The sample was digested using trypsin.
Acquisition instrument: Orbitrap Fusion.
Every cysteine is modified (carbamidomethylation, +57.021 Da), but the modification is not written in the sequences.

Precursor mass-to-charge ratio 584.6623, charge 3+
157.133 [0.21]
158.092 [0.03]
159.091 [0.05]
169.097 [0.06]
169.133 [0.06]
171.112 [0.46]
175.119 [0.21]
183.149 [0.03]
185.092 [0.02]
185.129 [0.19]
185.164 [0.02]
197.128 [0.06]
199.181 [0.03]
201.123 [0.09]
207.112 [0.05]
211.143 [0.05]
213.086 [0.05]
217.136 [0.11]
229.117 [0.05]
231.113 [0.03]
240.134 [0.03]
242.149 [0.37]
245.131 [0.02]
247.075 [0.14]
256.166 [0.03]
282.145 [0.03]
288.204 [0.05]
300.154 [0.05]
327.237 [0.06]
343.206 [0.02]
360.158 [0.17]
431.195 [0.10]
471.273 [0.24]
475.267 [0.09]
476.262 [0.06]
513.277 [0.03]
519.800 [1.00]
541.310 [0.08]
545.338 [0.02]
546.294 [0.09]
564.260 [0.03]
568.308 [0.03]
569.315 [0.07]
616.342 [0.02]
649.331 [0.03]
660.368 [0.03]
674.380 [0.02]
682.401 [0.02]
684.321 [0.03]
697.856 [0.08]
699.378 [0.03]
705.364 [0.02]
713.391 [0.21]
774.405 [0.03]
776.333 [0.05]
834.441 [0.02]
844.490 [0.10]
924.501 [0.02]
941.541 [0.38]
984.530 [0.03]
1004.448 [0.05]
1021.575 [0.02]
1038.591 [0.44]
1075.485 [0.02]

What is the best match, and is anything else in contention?
AVALMDLPPGLEEKIR
Posterior probability: 0.99
Other possibilities: nothing close

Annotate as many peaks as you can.
157.133 internal AL-CO | 158.092 y1-NH3 | 171.112 b2 | 175.119 y1 | 183.149 internal LP-CO | 185.129 internal AL | 201.123 internal DL-CO | 211.143 internal LP | 217.136 internal LM-CO | 229.117 internal DL | 242.149 b3 | 245.131 internal LM | 247.075 internal MD | 282.145 internal GLE-H2O | 288.204 y2 | 300.154 internal GLE | 360.158 internal LMD | 431.195 internal ALMD | 471.273 y8^2 | 519.800 y9^2 | 545.338 y4 | 674.380 y5 | 699.378 y12^2 | 844.490 y7 | 941.541 y8 | 1038.591 y9